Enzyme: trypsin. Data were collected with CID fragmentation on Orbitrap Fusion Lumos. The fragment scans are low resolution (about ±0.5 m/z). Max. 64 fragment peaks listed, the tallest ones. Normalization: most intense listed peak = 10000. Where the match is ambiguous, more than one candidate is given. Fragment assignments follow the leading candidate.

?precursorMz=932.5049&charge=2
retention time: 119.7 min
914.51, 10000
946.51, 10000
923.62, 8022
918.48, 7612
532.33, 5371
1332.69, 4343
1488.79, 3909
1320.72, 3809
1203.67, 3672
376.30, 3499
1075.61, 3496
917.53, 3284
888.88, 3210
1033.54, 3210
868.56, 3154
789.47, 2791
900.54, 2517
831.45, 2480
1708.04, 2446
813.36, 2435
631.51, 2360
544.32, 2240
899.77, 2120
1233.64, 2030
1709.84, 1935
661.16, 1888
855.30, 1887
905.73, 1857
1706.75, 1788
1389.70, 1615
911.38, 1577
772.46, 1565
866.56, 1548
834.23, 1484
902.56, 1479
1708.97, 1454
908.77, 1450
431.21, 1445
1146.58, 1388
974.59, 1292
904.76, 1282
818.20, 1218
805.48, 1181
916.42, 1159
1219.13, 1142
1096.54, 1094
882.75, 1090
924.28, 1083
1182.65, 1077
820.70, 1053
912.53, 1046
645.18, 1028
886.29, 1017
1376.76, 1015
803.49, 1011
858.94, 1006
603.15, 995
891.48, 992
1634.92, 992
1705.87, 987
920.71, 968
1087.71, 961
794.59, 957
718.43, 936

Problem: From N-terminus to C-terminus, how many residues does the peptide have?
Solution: It contains 13 residues.

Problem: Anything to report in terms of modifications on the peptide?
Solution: Yep: a TMT 6/10/11-plex tag on the N-terminus and a TMT 6/10/11-plex tag on K13.

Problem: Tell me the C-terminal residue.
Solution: Lysine, i.e. K.

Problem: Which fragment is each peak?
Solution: y1 (376.30); b2 (431.21); y3 (532.33); b3 (544.32); b4 (631.51); b5 (718.43); y5-NH3 (772.46); y5 (789.47); a6 (803.49); b6 (831.45); y6-H2O (900.54); y6 (918.48); parent-H2O++ (923.62); b7 (946.51); y7 (1033.54); b8 (1075.61); y8 (1146.58); b9 (1203.67); y9 (1233.64); y10 (1320.72); b10 (1332.69); b11 (1389.70); b12 (1488.79)

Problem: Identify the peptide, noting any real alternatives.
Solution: (+229.16)-SNLSSLDEQEGVK(+229.16) - 0.99

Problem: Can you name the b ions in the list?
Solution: b2, b3, b4, b5, b6, b7, b8, b9, b10, b11 and b12.

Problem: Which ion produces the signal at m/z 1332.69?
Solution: The signal at m/z 1332.69 corresponds to b10, namely the first 10 residues (SNLSSLDEQE), charge 1+.